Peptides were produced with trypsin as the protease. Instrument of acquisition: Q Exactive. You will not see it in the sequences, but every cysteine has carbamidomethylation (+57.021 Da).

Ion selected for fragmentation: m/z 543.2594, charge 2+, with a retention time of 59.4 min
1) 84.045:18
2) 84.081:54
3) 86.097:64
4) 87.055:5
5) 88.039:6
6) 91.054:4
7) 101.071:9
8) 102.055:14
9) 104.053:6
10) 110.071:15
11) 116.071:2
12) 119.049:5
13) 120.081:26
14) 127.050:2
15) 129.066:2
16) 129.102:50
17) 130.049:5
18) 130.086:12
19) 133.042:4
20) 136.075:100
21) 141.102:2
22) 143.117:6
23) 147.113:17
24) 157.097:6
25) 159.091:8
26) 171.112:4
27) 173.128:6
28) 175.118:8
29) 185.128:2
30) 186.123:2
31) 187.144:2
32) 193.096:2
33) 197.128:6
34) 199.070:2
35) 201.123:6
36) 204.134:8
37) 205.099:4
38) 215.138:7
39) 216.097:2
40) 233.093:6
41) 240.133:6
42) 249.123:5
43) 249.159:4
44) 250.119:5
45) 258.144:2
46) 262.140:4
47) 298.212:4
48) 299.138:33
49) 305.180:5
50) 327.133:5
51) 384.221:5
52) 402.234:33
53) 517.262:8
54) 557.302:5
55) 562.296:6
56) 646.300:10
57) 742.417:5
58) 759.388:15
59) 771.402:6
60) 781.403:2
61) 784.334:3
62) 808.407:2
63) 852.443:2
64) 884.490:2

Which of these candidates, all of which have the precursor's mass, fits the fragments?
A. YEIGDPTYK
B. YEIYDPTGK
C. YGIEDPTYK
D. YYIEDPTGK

Choice D, YYIEDPTGK. How many b and y ions does each candidate match? 1 for A, 5 for B, 1 for C and 8 for D.

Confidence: 0.99
Labelled peaks: 147.113 is y1 | 204.134 is y2 | 305.180 is y3 | 402.234 is y4 | 517.262 is y5 | 646.300 is y6 | 759.388 is y7 | 327.133 is b2 | 129.102 is y1-H2O | 130.086 is y1-NH3 | 186.123 is y2-H2O | 384.221 is y4-H2O | 299.138 is a2 | 84.045 is E-H2O immonium | 84.081 is K-NH3 immonium | 86.097 is L/I immonium | 88.039 is D immonium | 102.055 is E immonium | 136.075 is Y immonium